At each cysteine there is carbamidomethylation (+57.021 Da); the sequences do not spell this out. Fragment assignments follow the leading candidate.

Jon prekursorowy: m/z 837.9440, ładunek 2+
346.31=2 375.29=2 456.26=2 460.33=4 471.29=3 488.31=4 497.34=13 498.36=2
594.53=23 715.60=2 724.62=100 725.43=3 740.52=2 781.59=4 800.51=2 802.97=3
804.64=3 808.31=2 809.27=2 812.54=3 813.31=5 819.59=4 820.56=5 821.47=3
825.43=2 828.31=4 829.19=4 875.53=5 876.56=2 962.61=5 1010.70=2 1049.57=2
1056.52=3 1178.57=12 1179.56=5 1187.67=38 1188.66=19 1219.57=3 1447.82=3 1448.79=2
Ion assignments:
mz,ion
875.53,y8
962.61,y9 +S
1187.67,y11 +PQ
594.53,y11++
1447.82,y13 +PY
724.62,y13++
781.59,y14++ +N
488.31,b4
800.51,b7 +PQS
471.29,b4-NH3
460.33,a4
829.19,p-H2O++
876.56,y8 isotope
1188.66,y11 isotope
1448.79,y13 isotope
Putative peptide: LNPYPQSPLYGAVQK
P(correct): 90%
Modified residues: none | Chemical formula: C78H119N19O22 | Monoisotopic mass: 1673.8777 Da | Precursor mass error: -2.5 ppm | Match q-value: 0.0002 | Protein: 39S ribosomal protein L27, mitochondrial (A0A8W8JAJ5) | Protein's organism: Magallana gigas | Measured neutral mass: 1673.873 Da | Residues whose order the peaks leave open: P3-Y4, P5-Q6, P8-K15

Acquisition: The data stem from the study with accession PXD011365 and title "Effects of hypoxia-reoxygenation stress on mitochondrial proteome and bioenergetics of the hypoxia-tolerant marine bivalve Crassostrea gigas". Sample organism: Magallana gigas. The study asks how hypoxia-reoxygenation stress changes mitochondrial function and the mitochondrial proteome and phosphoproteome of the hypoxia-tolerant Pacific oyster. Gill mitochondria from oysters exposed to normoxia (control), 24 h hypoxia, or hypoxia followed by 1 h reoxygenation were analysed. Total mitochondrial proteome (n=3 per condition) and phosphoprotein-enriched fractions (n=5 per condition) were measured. Enzyme: trypsin. Fragmented using CID. MS2 resolution: low (0.5 m/z tolerance).